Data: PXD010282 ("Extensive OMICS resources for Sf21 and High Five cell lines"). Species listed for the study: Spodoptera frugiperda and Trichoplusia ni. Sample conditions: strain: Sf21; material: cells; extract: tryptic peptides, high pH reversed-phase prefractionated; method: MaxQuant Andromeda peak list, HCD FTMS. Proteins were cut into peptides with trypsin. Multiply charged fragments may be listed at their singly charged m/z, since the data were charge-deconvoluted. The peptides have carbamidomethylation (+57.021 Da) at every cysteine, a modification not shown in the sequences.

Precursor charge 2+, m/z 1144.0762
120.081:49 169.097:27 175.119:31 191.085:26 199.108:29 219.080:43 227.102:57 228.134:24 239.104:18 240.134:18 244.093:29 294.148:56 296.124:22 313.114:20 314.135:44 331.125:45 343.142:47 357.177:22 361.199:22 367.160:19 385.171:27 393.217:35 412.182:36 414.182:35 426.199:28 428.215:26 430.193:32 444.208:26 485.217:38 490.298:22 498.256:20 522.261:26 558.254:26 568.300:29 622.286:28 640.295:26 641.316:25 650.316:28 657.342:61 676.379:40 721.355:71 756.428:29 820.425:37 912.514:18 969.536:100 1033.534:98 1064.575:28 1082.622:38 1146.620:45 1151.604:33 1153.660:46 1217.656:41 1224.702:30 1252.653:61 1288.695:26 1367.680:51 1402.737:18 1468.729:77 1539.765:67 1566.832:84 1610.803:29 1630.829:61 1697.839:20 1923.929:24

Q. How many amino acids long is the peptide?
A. It has 23 residues.

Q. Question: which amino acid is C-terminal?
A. K, lysine.

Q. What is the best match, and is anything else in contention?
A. VSAGDLNPMNAAIGGVVAQEVM[Oxidation]K [confident, 99%]

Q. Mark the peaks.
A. 169.097 -> b2-H2O, 228.134 -> int. IGG, 240.134 -> b3-H2O, 244.093 -> int. AGD, 294.148 -> y2, 331.125 -> int. SAGD, 343.142 -> int. NPM, 357.177 -> int. QEV, 393.217 -> y3, 412.182 -> b5-H2O, 414.182 -> int. PMNA, 428.215 -> int. VAQE, 430.193 -> b5, 485.217 -> int. PMNAA, 522.261 -> y4, 640.295 -> b7-NH3, 650.316 -> y5, 721.355 -> y6, 756.428 -> y7-CH4SO, 820.425 -> y7, 912.514 -> y9-CH4SO, 969.536 -> y10-CH4SO, 1033.534 -> y10, 1082.622 -> y11-CH4SO, 1146.620 -> y11, 1153.660 -> y12-CH4SO, 1217.656 -> y12, 1224.702 -> y13-CH4SO, 1288.695 -> y13, 1402.737 -> y14, 1566.832 -> y16-CH4SO, 1630.829 -> y16

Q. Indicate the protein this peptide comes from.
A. E1 ubiquitin-activating enzyme (LOC118269427, A0A2H1X2R9, Spodoptera frugiperda), residues 379 to 401.